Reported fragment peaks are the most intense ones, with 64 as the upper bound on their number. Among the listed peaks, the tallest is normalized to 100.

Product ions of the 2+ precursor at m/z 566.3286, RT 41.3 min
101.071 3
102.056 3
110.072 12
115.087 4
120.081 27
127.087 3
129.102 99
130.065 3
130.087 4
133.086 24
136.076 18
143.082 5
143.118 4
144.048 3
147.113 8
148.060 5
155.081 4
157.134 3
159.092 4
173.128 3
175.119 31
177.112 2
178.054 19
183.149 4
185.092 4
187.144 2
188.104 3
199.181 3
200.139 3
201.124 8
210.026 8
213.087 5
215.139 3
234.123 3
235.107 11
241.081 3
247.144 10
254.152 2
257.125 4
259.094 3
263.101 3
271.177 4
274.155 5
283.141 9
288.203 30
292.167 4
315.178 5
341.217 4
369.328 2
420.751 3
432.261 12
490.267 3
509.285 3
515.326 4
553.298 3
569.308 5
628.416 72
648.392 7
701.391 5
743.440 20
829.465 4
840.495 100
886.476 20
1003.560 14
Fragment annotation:
y1: 175.12
y2: 288.20
y4: 515.33
y5: 628.42
y6: 743.44
y7: 840.50
y7^2+: 420.75
y8: 1003.56
b2: 292.17
y2-NH3: 271.18
b2-H2O: 274.16
int PD-CO: 185.09
int PD: 213.09
int LNL: 341.22
int PDLNL: 553.30
imm(Y): 136.08
Plausible peptides:
1) KYPDLNLIR (prob. 0.99)
Modified residues: none
Chemical formula: C52H86N14O14
Monoisotopic mass: 1130.6448 Da
Intensity explained: 45%
Bond coverage: 7 of 8
Neutral mass: 1130.643 Da

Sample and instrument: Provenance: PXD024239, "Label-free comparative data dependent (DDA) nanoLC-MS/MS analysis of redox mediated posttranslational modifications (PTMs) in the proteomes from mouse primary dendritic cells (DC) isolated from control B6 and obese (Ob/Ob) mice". Organism: Mus musculus. Peptides were generated by digestion with trypsin. Instrument used: Q Exactive HF.